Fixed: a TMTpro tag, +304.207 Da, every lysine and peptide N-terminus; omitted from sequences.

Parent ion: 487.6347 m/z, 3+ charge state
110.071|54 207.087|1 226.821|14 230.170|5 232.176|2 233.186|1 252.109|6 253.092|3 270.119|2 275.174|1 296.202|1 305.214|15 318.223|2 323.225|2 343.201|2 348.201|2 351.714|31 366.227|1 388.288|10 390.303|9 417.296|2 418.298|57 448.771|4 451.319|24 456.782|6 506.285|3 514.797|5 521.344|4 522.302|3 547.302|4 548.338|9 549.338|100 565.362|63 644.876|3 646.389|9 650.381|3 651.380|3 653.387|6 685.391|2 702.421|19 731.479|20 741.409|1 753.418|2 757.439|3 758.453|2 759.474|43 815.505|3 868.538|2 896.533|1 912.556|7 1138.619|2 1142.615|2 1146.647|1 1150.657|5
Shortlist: {"LMPLHNK": 0.99}
Precursor error: -0.5 ppm
Matched intensity: 84%
Backbone bonds with an ion: 6 of 6
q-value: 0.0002
Neutral mass: 1459.882 Da
Order not fixed by the main ion series: none
Peaks accounted for:
| m/z | ion |
|---|---|
| 451.319 | y1 |
| 565.362 | y2 |
| 702.421 | y3 |
| 351.714 | y3^2 |
| 815.505 | y4 |
| 912.556 | y5 |
| 456.782 | y5^2 |
| 522.302 | y6^2 |
| 418.298 | b1 |
| 549.338 | b2 |
| 646.389 | b3 |
| 759.474 | b4 |
| 896.533 | b5 |
| 448.771 | b5^2 |
| 548.338 | y2-17 |
| 685.391 | y3-17 |
| 343.201 | y3-17^2 |
| 390.303 | a1 |
| 521.344 | a2 |
| 731.479 | a4 |
| 868.538 | a5 |
| 252.109 | internal HN |
| 348.201 | internal PLH |
| 110.071 | Imm-H |
| 305.214 | whole tag |

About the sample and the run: The peptides come from proteins digested with trypsin. Acquired on Orbitrap Fusion Lumos.